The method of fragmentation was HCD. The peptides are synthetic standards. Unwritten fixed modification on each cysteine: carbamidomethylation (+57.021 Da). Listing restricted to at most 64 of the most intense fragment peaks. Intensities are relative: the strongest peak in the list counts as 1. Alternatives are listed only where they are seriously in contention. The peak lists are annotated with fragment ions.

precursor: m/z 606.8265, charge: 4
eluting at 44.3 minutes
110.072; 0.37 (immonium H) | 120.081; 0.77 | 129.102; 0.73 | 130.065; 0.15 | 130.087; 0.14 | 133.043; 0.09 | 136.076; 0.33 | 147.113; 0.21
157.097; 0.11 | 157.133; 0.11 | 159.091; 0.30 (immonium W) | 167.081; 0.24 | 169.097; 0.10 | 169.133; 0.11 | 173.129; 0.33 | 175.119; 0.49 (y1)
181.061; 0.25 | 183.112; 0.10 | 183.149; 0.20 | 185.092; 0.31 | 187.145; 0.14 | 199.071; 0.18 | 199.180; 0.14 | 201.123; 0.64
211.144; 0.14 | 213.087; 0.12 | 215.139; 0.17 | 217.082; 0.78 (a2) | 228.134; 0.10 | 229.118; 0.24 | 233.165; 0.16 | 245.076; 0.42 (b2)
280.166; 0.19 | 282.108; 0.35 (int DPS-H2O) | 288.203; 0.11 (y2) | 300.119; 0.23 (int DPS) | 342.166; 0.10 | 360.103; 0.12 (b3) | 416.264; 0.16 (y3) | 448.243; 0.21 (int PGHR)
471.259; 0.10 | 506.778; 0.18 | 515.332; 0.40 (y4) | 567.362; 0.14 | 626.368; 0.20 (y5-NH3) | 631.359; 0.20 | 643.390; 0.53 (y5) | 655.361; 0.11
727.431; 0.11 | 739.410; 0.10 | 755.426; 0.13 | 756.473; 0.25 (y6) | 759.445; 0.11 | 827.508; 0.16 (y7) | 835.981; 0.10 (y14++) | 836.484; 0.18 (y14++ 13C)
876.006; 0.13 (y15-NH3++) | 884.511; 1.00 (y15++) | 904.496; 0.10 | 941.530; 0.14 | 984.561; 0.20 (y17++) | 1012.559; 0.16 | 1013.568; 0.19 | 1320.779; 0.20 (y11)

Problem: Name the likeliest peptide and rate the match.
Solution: DEDPSLPGHRPPIWAIQVQLR - 0.99